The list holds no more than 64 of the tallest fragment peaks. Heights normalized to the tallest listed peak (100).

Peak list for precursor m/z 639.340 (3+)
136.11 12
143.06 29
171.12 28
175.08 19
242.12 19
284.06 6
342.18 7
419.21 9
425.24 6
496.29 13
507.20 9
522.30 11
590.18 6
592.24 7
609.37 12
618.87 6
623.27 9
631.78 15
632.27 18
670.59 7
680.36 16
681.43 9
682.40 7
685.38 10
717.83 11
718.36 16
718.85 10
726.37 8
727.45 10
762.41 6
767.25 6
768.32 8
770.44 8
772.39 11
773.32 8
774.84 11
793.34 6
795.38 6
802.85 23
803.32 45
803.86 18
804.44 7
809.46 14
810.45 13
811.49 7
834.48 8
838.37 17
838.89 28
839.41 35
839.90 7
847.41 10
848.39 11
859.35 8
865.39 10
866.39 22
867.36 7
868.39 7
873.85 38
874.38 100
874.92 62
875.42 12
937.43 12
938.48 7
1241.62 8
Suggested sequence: KYSEAMGVLQEALAIHR (confident, 99%)
Calculated monoisotopic mass: 1914.9986 Da | Matched intensity: 23% | Bond coverage: 10 of 16 | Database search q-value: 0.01 | Protein: Tetratricopeptide TPR_2 (Tery_0607, Q118M3) | Order taken from the database: K1-G7
Peaks accounted for:
ion	m/z
immonium Y	136.11
y1	175.08
y3	425.24
y4	496.29
y5	609.37
b11(2+)	618.87
y6	680.36
y6+i	681.43
b7	767.25
b15(2+)	803.32
y7	809.46
b8-18	848.39
b8	866.39
b8+i	867.36
y8	937.43
y8+i	938.48

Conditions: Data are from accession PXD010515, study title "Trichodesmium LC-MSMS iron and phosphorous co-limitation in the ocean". Sample origin: Trichodesmium erythraeum IMS101. Sample details: strain: IMS101. Enzyme used for proteolysis: trypsin. Tandem mass spectra were obtained on Orbitrap Fusion. Fragment m/z values are accurate only to about 0.5.